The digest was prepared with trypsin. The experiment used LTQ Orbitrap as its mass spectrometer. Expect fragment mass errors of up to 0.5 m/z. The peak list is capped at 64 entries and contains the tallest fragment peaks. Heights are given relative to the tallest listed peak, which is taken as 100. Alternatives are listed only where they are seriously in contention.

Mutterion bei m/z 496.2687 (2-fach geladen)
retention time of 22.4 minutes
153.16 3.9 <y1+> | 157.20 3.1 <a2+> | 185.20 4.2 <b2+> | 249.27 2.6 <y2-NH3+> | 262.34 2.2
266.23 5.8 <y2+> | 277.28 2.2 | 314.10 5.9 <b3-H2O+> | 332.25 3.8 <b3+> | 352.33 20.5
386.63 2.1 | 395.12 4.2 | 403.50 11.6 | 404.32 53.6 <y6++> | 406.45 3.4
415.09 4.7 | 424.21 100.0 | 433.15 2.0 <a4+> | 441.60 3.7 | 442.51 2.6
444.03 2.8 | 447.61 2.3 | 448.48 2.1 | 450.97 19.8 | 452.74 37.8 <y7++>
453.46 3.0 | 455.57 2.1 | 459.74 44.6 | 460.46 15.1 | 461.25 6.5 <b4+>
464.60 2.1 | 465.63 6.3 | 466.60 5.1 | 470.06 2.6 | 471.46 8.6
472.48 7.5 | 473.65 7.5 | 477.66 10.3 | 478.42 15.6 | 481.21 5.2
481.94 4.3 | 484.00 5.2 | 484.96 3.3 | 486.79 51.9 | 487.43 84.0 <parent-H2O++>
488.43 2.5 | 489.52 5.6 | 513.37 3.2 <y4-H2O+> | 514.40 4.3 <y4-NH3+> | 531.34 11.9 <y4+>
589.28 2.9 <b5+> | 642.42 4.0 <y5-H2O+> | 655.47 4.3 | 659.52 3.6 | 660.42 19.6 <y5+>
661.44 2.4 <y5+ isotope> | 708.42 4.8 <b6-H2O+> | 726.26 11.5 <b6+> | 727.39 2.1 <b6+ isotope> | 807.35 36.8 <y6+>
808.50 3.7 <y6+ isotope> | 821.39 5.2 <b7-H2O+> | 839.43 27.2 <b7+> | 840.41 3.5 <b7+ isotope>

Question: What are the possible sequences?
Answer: SPFEQHIK(+6)
Est. probability: 0.99

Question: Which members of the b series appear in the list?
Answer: b2, b3, b4, b5, b6 and b7.

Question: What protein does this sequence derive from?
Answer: Protein FAM3C (Fam3c, Q91VU0), residues 194 to 201.

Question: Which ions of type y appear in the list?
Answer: y1, y2, y4, y5, y6 and y7.

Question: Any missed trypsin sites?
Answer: It has none.